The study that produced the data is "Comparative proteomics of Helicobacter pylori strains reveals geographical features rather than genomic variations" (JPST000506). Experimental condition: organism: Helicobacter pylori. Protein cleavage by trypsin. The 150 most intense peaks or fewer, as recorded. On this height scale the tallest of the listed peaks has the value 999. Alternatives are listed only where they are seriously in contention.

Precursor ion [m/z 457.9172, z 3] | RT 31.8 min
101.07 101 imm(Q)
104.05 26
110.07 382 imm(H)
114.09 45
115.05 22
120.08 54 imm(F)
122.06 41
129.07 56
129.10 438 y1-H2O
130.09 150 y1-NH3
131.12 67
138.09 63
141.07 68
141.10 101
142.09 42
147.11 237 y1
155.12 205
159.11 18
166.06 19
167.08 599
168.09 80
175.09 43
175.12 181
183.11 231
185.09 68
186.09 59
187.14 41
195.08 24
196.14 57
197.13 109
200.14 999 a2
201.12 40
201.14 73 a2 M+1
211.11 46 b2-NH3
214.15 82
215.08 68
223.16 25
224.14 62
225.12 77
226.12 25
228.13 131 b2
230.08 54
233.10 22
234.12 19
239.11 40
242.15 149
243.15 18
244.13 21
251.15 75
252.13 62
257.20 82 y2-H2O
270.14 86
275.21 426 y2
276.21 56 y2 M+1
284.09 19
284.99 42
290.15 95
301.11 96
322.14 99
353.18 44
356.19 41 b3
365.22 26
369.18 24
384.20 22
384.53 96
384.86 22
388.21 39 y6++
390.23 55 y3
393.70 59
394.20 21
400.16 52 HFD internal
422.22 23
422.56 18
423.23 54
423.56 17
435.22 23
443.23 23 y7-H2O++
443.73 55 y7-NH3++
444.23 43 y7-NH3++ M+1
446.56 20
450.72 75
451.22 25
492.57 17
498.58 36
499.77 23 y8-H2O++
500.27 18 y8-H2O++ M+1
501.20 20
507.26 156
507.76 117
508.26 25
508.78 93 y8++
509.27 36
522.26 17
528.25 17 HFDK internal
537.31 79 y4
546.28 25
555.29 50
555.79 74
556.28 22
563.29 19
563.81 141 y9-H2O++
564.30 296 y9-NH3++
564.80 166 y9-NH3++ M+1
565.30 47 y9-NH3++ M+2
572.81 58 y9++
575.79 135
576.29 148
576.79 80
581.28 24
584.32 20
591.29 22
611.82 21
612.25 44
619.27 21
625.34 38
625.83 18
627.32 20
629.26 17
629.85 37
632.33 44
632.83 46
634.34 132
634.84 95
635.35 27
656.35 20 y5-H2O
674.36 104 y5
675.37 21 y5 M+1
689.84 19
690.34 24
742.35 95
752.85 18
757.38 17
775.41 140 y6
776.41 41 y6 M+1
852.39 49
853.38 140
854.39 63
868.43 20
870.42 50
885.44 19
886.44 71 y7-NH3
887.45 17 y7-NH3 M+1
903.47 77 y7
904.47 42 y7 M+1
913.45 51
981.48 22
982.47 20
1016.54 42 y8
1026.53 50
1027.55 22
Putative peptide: NLQLQTHFDKK
Conf.: 99%
Modifications: none
Matched intensity: 44%
Bonds covered: 9 of 10
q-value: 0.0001
Taxon: Helicobacter pylori
Neutral mass: 1370.730 Da